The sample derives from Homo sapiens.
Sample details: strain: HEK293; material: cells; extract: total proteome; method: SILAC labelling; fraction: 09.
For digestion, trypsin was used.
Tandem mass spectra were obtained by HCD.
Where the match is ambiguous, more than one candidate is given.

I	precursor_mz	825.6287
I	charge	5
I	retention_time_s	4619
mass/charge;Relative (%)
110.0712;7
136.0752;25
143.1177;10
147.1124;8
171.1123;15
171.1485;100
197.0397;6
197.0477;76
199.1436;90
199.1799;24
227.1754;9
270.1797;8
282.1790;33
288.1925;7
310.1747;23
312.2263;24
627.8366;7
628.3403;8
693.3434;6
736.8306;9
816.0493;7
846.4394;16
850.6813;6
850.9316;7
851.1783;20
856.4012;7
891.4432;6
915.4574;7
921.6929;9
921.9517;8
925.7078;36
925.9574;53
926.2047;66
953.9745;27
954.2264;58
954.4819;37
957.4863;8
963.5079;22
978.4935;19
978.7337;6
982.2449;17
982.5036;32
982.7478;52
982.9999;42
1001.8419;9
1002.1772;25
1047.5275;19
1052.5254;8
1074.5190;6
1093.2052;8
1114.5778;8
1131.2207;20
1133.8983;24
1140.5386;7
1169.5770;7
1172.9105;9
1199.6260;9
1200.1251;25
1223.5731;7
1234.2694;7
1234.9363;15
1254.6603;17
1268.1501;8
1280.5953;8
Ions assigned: immonium H 110.0712; immonium Y 136.0752; y1 147.1124; a2 171.1485; b2 199.1436; y2 310.1747; b3 312.2263; y11^2 627.8366; y11^2 13C 628.3403; b26^3 957.4863; y8 963.5079; y26^3 982.5036; y19^2 1114.5778; y30^3 1133.8983; y21^2 1199.6260; y21^2 13C 1200.1251; y11 1254.6603; y22^2 1268.1501
Top hit: VVILGQDPYHGPNQAHGLC[Carbamidomethyl]FSVQRPVPPPPSLENIYK [fairly confident, 90%]
Modified residues: carbamidomethylation on C19; Theoretical neutral mass: 4123.1102 Da; Matched intensity: 34%; Protein's organism: Homo sapiens; Measured neutral mass: 4123.107 Da; Order not shown by the fragments: L4-D7, P8-G11, P12-A15, G17-L18, C19-V26, P30-I35